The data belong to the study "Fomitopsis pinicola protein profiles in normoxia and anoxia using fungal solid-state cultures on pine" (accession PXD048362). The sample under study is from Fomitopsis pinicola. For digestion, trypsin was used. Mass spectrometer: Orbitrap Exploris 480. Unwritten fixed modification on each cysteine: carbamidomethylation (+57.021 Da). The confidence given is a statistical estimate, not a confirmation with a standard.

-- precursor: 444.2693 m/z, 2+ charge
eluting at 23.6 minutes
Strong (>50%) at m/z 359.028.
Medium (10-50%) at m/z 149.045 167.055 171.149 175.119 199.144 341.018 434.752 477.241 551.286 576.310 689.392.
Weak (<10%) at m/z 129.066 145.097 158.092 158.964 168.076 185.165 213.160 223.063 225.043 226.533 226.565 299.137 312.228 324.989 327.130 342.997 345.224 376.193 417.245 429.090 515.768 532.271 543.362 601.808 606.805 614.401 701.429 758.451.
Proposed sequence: VVLVTGGSR (0.99)
Mods: none; Formula: C38H70N12O12; Monoisotopic mass: 886.5236 Da; Error: +0.5 ppm; Explained intensity: 33%; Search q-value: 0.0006; Observed mass: 886.524 Da
Labelled peaks: y1-NH3 158.092, a2 171.149, y1 175.119, b2 199.144, b3 312.228, y4 376.193, y5 477.241, y6 576.310, y7 689.392
Probable co-eluting peptide: QGSAVVGLR/2 at m/z 443.76, with y3 345.224, y5 543.362, y6 614.401, y7 701.429, y8 758.451